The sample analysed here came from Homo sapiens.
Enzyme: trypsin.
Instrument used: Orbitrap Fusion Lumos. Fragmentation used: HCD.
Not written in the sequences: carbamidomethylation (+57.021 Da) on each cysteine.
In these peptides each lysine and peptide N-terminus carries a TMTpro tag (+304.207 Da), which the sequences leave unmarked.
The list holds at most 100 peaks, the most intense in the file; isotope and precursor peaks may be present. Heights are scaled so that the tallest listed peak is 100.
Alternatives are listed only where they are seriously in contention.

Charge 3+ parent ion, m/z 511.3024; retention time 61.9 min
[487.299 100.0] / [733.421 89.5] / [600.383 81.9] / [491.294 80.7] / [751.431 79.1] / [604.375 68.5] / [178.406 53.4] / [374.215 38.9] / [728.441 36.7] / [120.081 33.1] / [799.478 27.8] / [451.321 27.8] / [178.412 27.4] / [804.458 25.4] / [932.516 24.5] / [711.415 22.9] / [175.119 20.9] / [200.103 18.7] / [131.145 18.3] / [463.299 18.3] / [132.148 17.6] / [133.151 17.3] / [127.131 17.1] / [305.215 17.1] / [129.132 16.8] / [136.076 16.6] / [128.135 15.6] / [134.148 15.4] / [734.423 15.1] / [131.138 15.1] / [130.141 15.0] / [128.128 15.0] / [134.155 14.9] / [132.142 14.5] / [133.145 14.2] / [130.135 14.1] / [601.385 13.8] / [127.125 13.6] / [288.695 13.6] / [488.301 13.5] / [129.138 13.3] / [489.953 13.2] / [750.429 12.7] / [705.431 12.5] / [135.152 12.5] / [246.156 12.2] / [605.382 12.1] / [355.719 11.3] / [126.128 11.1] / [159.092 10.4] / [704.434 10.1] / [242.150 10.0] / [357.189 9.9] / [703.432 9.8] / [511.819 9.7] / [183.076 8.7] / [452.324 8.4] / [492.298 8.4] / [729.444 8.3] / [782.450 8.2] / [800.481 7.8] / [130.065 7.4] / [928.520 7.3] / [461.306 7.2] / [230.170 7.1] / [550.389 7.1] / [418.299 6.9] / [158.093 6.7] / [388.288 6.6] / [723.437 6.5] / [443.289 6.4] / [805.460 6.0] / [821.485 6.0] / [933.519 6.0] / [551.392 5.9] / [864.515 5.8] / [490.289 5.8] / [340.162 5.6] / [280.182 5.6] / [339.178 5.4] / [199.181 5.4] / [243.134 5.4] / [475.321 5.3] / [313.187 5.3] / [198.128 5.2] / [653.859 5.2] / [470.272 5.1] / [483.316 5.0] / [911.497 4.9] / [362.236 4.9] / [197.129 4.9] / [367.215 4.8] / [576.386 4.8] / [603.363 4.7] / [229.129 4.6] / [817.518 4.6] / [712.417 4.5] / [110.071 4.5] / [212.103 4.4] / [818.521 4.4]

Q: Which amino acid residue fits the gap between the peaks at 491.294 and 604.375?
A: The gap equals 113.081 and corresponds to leucine or isoleucine (L/I), which has a residue mass of 113.084.

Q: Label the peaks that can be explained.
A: 175.119 y1 | 246.156 y2 | 374.215 y3 | 487.299 y4 | 600.383 y5 | 728.441 y6 | 799.478 y7 | 928.520 y8 | 491.294 b1 | 604.375 b2 | 733.421 b3 | 804.458 b4 | 932.516 b5 | 158.093 y1-NH3 | 229.129 y2-NH3 | 357.189 y3-NH3 | 470.272 y4-NH3 | 711.415 y6-NH3 | 782.450 y7-NH3 | 911.497 y8-NH3 | 463.299 a1 | 576.386 a2 | 705.431 a3 | 200.103 AQ internal | 242.150 QI internal | 243.134 LE internal | 313.187 AQI internal | 159.092 immonium W | 305.215 tag ion | 126.128 reporter ion | 127.125 reporter ion | 127.131 reporter ion | 128.128 reporter ion | 128.135 reporter ion | 129.132 reporter ion | 129.138 reporter ion | 130.135 reporter ion | 130.141 reporter ion | 131.138 reporter ion | 131.145 reporter ion | 132.142 reporter ion | 132.148 reporter ion | 133.145 reporter ion | 133.151 reporter ion | 134.148 reporter ion | 134.155 reporter ion | 135.152 reporter ion | 488.301 y4 M+1 | 492.298 b1 M+1 | 601.385 y5 M+1 | 605.382 b2 M+1 | 712.417 y6-NH3 M+1 | 729.444 y6 M+1 | 734.423 b3 M+1 | 800.481 y7 M+1 | 805.460 b4 M+1 | 933.519 b5 M+1

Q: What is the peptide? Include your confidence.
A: WLEAQIIQAR
Confidence in the match: 99%

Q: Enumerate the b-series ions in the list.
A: b1, b2, b3, b4 and b5.